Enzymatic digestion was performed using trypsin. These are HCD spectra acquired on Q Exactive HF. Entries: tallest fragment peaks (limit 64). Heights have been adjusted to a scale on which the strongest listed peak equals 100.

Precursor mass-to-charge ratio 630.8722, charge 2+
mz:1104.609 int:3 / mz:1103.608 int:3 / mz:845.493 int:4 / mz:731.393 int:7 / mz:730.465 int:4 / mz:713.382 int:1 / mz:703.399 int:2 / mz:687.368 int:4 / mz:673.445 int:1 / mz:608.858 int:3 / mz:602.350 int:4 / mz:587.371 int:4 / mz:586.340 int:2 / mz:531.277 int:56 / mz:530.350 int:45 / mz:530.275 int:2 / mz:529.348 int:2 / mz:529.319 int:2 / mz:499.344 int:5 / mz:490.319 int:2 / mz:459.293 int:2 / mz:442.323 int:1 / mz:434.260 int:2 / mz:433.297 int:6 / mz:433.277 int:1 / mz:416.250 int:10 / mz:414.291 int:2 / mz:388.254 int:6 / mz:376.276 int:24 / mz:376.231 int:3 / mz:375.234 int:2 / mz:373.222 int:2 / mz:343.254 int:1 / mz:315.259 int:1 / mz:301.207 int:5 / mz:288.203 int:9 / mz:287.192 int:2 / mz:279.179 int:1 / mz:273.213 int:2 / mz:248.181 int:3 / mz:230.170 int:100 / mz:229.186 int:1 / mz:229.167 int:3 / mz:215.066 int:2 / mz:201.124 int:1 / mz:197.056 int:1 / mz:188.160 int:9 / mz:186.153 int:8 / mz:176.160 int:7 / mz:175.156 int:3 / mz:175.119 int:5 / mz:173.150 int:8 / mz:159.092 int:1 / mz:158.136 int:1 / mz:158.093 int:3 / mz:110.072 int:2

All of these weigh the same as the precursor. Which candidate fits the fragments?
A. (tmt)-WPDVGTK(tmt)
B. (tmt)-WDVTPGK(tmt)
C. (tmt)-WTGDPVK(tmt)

(tmt)-WDVTPGK(tmt), choice B. Matched b and y fragment ions: 3 for A, 8 for B and 3 for C.

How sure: 95%
Identified fragments: 159.092 Imm-W, 201.124 internal VT, 230.170 whole tag, 376.276 y1, 388.254 a1, 416.250 b1, 433.297 y2, 530.350 y3, 531.277 b2, 602.350 a3, 703.399 a4, 713.382 b4-H2O, 730.465 y5, 731.393 b4, 845.493 y6